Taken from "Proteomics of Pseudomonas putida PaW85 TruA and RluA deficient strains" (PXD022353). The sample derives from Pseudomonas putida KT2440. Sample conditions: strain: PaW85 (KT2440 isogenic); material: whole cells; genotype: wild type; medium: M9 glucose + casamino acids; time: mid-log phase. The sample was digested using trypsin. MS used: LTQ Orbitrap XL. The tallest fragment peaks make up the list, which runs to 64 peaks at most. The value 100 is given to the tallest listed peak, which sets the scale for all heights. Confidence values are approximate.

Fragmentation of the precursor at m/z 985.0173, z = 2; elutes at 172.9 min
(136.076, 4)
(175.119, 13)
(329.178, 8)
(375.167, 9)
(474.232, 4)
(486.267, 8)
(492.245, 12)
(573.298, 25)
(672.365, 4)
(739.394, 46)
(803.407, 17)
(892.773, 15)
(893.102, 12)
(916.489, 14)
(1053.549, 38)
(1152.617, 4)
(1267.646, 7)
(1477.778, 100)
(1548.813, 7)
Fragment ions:
ion	m/z
y13	1477.778
y13^2	739.394
y5	573.298
y7	803.407
y1	175.119
b5	492.245
y4	486.267
y14	1548.813
y11	1267.646
y10	1152.617
Y immonium	136.076
b5-H2O	474.232
y6	672.365
Best hit: YGVTAPIDVHLMVSPVDR (prob. 0.99)
PTMs: none
Mass error: +3.1 ppm
Bonds covered: 9 of 17
From protein: Ribulose-phosphate 3-epimerase (rpe, Q88QS3)
Protein positions: 59-76
Taxon: Pseudomonas putida
Precursor neutral mass: 1968.020 Da